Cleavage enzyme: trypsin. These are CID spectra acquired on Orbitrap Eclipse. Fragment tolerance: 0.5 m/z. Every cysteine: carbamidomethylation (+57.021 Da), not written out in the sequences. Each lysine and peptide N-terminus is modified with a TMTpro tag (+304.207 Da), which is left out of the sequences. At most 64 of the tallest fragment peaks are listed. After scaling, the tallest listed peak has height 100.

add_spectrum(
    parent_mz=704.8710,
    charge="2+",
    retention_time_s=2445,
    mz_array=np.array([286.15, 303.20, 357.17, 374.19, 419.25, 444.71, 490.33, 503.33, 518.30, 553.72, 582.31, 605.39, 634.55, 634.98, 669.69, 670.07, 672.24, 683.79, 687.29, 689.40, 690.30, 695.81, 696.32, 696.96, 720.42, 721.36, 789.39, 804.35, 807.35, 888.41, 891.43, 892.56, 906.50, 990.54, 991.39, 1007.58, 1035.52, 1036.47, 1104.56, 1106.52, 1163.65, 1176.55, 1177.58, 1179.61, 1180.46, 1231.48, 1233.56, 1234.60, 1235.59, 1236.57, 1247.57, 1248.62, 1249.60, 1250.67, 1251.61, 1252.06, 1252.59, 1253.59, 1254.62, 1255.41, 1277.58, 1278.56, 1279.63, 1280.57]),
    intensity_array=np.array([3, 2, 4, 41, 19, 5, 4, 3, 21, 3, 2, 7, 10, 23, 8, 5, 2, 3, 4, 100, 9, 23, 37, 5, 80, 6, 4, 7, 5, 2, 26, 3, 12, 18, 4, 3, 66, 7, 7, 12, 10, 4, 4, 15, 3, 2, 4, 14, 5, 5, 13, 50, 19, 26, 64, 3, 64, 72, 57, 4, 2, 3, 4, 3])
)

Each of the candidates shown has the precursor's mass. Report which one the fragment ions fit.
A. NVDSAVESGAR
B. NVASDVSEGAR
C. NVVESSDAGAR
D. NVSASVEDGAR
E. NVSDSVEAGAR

NVSDSVEAGAR, option E. Count of matched b and y ions: 10 for A, 8 for B, 10 for C, 11 for D and 17 for E.

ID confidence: 99%
Interpreted peaks: y3-NH3 (286.15) | y3 (303.20) | y4-NH3 (357.17) | y4 (374.19) | b1 (419.25) | a2 (490.33) | y5 (503.33) | b2 (518.30) | b3 (605.39) | y7-NH3 (672.24) | y7 (689.40) | y7 iso1 (690.30) | precursor-H2O^2 (695.81) | b4 (720.42) | b4 iso1 (721.36) | b5-H2O (789.39) | y8 (804.35) | b5 (807.35) | b6-H2O (888.41) | y9 (891.43) | y9 iso1 (892.56) | b6 (906.50) | y10 (990.54) | y10 iso1 (991.39) | a7 (1007.58) | b7 (1035.52) | b7 iso1 (1036.47) | b8 (1106.52) | b9 (1163.65) | b10 (1234.60) | b10 iso1 (1235.59)